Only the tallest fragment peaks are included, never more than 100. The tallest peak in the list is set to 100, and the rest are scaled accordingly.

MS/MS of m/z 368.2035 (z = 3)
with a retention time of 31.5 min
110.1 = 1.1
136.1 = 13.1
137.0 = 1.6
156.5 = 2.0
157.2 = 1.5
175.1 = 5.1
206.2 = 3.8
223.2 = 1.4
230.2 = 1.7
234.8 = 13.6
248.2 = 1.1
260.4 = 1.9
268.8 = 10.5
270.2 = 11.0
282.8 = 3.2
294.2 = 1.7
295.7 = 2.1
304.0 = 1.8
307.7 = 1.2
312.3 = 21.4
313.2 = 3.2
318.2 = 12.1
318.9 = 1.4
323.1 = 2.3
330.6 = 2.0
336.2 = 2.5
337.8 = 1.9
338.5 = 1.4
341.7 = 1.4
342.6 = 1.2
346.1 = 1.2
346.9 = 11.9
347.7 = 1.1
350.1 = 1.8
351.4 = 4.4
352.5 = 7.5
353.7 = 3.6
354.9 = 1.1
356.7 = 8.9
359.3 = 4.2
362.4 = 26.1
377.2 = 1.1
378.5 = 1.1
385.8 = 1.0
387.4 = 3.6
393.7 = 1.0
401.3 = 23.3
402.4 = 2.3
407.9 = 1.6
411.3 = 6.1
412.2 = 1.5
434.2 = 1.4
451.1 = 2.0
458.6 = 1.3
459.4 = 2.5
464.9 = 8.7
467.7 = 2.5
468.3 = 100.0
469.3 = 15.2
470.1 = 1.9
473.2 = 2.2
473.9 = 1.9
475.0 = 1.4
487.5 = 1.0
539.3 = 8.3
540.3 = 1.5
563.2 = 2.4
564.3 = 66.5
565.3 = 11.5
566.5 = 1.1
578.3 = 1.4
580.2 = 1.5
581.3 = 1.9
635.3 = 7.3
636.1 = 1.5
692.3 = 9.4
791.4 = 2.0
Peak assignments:
- 136.1: immonium Y
- 175.1: y1
- 206.2: y3²⁺
- 234.8: y4²⁺
- 270.2: y5²⁺
- 312.3: y2
- 318.2: b4²⁺
- 346.9: b5²⁺
- 362.4: prec-H2O³⁺
- 401.3: b2
- 402.4: b2 13C
- 411.3: y3
- 412.2: y3 13C
- 464.9: b7²⁺
- 468.3: y4
- 469.3: y4 13C
- 539.3: y5
- 540.3: y5 13C
- 564.3: b3
- 565.3: b3 13C
- 635.3: b4
- 636.1: b4 13C
- 692.3: b5
- 791.4: b6
Peptide: [+229.1629]-GNYAGVHR, 0.99
Chemical formula: C45[13C]4H76N15[15N]O13 | Mass error: +0.4 ppm | Matched intensity: 76% | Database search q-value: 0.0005 | From protein: Methylenetetrahydrofolate reductase 1 (PAPYR_5097, A0ABQ8UQQ9) | Position in protein: 217-224 | Precursor neutral mass: 1101.589 Da | Order not fixed by the main ion series: G1-N2

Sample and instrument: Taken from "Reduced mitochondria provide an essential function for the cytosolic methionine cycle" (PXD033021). The material is from Paratrimastix pyriformis. Recorded for this sample: material: cells; tmt channels: differential centrifugation subcellular fractions (LOPIT). Enzyme: trypsin. Precursors were fragmented using CID; instrument: Orbitrap Fusion. Low-resolution MS/MS; allow 0.5 m/z on fragment masses.